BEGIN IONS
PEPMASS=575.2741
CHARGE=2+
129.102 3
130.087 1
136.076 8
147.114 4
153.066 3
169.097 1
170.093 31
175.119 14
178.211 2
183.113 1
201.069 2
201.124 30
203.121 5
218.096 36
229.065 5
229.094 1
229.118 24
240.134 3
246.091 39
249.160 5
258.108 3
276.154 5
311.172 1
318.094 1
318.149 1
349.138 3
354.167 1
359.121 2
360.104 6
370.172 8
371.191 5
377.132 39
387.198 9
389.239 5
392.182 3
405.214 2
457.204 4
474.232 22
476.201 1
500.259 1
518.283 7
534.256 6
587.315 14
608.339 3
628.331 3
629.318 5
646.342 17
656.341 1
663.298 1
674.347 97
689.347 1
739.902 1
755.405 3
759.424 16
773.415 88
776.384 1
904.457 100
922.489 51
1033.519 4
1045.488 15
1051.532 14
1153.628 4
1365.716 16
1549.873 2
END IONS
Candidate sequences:
* NMMVSLSPDR	very high, 99%
Calculated monoisotopic mass: 1148.5318 Da | Error: +1.6 ppm | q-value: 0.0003 | Residues the ladder does not order: N1-M2, P8-D9
Fragment ions: y8 904.46, y6 674.35, y7 773.42, b2 246.09, b3 377.13, a2 218.10, int. SL 201.12, y4 474.23, y5 587.32, y1 175.12, y3 387.20, y3-NH3 370.17, b3-NH3 360.10, b2-NH3 229.07, y4-NH3 457.20, y7-H2O 755.41, a3 349.14, b3-H2O 359.12, b4 476.20, int. SL-H2O 183.11, y6-H2O 656.34, int. MVS 318.15

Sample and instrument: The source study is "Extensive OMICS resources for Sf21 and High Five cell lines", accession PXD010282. The study covers Spodoptera frugiperda and Trichoplusia ni. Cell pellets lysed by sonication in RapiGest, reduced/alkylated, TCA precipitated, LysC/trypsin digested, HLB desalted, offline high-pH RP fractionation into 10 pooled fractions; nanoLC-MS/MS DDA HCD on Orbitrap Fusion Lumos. Proteolysis: trypsin. Processing: isotope clusters collapsed and converted to charge 1; other peaks left as measured.